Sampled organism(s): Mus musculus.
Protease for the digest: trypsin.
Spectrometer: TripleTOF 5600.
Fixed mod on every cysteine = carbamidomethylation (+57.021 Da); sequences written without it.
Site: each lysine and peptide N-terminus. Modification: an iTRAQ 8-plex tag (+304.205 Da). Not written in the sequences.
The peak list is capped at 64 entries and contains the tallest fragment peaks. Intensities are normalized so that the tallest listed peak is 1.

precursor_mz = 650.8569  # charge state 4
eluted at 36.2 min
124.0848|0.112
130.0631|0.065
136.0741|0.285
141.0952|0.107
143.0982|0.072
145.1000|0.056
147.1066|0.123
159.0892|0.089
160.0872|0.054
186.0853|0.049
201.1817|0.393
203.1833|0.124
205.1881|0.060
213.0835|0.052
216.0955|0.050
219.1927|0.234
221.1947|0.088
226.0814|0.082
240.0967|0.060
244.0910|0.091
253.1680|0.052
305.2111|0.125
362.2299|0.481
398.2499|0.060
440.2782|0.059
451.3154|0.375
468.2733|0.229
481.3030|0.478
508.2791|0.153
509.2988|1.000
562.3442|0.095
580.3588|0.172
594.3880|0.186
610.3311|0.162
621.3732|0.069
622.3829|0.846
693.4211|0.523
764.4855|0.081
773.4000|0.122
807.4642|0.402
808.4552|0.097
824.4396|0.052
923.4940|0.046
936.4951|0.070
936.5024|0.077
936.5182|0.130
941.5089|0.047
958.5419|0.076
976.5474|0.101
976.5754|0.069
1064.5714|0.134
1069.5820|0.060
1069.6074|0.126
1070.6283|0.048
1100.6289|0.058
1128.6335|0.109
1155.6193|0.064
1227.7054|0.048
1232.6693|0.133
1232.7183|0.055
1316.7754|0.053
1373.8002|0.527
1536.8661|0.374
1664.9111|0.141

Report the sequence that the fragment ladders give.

Neutral mass 2599.398 Da (precursor m/z 650.8569, 4+).

y series, C-terminal residue first, counted from water plus a proton (19.018):
y1 451.3154: +432.2976 = K(+304.21)
y2 580.3588: +129.0434 = E
y4 764.4855: +184.1267 = a gap that may be A + L/I (this step gives no order)
y? 1316.7754: +552.2899 = an unresolved gap
y? 1373.8002: +57.0248 = G
y? 1536.8661: +163.0659 = Y
y? 1664.9111: +128.0450 = Q
Mass difference, last y ion to MH+: 935.49 = an unresolved gap

Take a proton (1.007) as the start and read the b series from the N-terminus:
b1 362.2299: +361.2226 = G with the terminal +304.21
b2 509.2988: +147.0689 = F
b3 622.3829: +113.0841 = L/I
b4 693.4211: +71.0382 = A
b5 807.4642: +114.0431 = N
b6 936.5024: +129.0382 = E
b7 1064.5714: +128.0690 = Q

These singly charged ions give only part of the sequence: GFLANEQYG<552.2899><184.1267>EK. Read L as L or I.

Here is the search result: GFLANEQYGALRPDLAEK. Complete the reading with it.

ALRPD accounts for the 552.2899 gap (calc. 552.302).
LA accounts for the 184.1267 gap (calc. 184.121).
The peptide's calculated mass is 2599.422 Da.

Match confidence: almost certain, 99%
Peak labels:
509.2988: b2
622.3829: b3
1373.8002: y10
693.4211: b4
362.2299: b1
481.3030: a2
807.4642: b5
451.3154: y1
1536.8661: y11
136.0741: imm Y
594.3880: a3
580.3588: y2
1664.9111: y12
1064.5714: b7
305.2111: whole tag
562.3442: y2-18
244.0910: int. NE
226.0814: int. NE-18
764.4855: y4
936.5024: b6
958.5419: y6-18
398.2499: int. GALR
1316.7754: y9
824.4396: y12-17^2
216.0955: int. NE-28
186.0853: int. AN